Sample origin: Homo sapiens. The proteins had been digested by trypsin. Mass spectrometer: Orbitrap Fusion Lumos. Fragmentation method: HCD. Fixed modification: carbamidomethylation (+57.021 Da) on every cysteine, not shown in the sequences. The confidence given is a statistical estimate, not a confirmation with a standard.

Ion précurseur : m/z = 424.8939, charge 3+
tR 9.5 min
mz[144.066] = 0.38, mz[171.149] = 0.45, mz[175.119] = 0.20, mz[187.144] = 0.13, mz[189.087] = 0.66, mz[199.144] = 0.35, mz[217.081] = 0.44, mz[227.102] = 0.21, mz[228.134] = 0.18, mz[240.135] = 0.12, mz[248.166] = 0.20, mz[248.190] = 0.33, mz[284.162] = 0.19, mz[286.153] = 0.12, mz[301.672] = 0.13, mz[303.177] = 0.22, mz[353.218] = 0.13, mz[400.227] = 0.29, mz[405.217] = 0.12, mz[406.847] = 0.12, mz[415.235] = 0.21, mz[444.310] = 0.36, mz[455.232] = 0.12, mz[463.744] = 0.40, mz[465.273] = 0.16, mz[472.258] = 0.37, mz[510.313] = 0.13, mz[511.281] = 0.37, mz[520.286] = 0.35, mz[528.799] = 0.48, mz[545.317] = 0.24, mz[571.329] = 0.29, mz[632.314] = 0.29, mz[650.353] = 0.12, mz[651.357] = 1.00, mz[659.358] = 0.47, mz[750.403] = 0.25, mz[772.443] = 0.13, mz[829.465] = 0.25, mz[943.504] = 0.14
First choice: DTINGLNK[GG]QR, 0.99
Molecular formula: C51H89N19O19; Calculated monoisotopic mass: 1271.6582 Da; Precursor mass error: +1.3 ppm; Intensity explained: 44%; Bonds covered: 8 of 9; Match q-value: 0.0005; Source protein: Peptide-N(4)-(N-acetyl-beta-glucosaminyl)asparagine amidase (NGLY1, Q96IV0); Position in protein: 412-421; Protein's organism: Homo sapiens
Matched peaks:
- 175.12: y1
- 303.18: y2
- 545.32: y3
- 659.36: y4
- 772.44: y5
- 829.47: y6
- 415.24: y6++
- 943.50: y7
- 472.26: y7++
- 528.80: y8++
- 217.08: b2
- 286.15: y2-NH3
- 463.74: y7-NH3++
- 520.29: y8-NH3++
- 189.09: a2
- 228.13: int(IN)